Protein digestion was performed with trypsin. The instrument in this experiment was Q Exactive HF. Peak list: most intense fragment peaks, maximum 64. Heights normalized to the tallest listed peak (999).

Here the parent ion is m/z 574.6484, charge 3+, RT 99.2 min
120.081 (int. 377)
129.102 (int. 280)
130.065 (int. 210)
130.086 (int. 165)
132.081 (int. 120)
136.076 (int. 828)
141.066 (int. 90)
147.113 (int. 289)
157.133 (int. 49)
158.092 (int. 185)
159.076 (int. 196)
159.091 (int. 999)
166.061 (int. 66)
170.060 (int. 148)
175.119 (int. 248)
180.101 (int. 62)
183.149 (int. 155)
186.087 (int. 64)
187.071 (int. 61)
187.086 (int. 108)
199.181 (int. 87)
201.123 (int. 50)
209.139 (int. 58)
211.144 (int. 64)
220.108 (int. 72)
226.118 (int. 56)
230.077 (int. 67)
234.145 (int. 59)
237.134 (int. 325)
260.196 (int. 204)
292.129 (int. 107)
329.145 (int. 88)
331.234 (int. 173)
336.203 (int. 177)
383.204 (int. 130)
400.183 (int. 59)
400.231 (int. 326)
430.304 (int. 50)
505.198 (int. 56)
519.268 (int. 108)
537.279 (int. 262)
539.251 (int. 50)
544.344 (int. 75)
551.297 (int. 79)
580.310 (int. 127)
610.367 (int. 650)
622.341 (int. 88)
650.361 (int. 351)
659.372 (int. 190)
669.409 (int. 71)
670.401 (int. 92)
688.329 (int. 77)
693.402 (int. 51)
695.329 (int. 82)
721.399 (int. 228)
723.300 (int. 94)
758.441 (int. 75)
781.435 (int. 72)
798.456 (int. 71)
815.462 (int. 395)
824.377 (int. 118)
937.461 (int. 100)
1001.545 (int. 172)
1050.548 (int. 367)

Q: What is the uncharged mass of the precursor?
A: 1720.923 Da = 3 × (m/z − 1.00728).

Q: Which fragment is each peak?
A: y1-18 (129.102); y1-17 (130.086); y1 (147.113); W immonium (159.091); a2 (209.139); b2 (237.134); y2 (260.196); internal-VDN (329.145); y3 (331.234); b3 (336.203); internal-DNVA (400.183); y4 (430.304); b5-18 (519.268); b5 (537.279); y5 (544.344); b6 (650.361); y6 (659.372); a7 (693.402); b7 (721.399); y7 (758.441); y8 (815.462); y9 (1001.545)

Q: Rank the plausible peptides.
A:
1. VHVSNLAWGVDNVALK (99%)